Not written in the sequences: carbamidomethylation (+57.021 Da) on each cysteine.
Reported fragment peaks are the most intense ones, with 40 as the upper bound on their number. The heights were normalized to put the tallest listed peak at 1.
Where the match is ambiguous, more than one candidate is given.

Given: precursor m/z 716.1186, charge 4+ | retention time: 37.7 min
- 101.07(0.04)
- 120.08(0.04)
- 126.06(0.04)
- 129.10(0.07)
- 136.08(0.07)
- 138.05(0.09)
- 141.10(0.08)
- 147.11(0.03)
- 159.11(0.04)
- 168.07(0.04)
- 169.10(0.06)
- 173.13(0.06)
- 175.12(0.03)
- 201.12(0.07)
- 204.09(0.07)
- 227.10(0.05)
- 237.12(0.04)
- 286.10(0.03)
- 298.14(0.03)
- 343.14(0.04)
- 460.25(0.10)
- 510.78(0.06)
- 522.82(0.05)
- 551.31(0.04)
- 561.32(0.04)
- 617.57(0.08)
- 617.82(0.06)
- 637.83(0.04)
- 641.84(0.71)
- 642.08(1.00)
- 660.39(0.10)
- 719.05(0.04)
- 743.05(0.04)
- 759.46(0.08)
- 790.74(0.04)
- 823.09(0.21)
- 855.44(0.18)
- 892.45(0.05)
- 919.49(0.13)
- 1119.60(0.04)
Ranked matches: {"APEPPGSASSSSQESLRPPAAALASRPSR": "tentative"}
Precursor neutral mass: 2860.445 Da
Peak identities: 642.08 y26++++ iso1; 641.84 y26++++; 823.09 y25+++; 855.44 y26+++; 141.10 a2; 169.10 b2; 790.74 y24+++; 719.05 y21+++; 101.07 immonium Q; 298.14 b3; 175.12 y1

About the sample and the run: The biological source of the sample is Homo sapiens. Digestion: trypsin. Ions fragmented via HCD.